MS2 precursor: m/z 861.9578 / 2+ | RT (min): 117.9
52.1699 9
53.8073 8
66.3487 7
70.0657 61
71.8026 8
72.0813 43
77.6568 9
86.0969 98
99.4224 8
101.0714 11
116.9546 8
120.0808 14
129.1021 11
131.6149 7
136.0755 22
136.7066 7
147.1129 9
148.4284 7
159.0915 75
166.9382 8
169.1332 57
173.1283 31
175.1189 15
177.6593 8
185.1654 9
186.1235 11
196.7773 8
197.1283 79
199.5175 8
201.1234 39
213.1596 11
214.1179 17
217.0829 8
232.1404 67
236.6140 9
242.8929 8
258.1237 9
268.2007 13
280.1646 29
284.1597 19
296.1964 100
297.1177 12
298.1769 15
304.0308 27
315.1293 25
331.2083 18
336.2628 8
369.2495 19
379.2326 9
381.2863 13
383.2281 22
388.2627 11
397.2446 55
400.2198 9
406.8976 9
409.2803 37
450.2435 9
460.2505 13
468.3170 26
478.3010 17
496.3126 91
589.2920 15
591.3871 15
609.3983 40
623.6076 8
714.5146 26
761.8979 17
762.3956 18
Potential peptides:
1) LSPVVLYNTFEEVGR | 0.99
Mods: none | Molecular formula: C79H123N19O24 | Calculated monoisotopic mass: 1721.8988 Da | Precursor mass error: +1.3 ppm | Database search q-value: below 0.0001 | Protein: Kynureninase (BNA5, J9VHN5) | Location: 421-435 | Taxon: Cryptococcus neoformans | Stretches of unproven order: L1-S2, Y7-F10
Peak identities: 70.0657: imm P, 72.0813: imm V, 86.0969: imm L/I, 120.0808: imm F, 136.0755: imm Y, 169.1332: int(PV-CO), 173.1283: a2, 175.1189: y1, 185.1654: int(VL-CO), 197.1283: int(PV), 201.1234: b2, 213.1596: int(VL), 232.1404: y2, 280.1646: b3-H2O, 284.1597: int(SPV), 296.1964: int(PVV), 298.1769: b3, 331.2083: y3, 369.2495: a4, 379.2326: b4-H2O, 383.2281: int(SPVV), 397.2446: b4, 409.2803: int(PVVL), 460.2505: y4, 468.3170: a5, 478.3010: b5-H2O, 496.3126: b5, 589.2920: y5, 591.3871: b6-H2O, 609.3983: b6, 761.8979: y13++, 762.3956: y13++ 13C

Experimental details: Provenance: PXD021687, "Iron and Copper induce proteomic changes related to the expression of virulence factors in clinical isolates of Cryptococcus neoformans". Organism: Cryptococcus neoformans VNI. Sample details: strain: clinical isolate 2807 (VNI); material: cytoplasmic protein extract of yeast cells; medium: minimal medium. The digesting enzyme was trypsin. For these measurements the instrument was Q Exactive HF.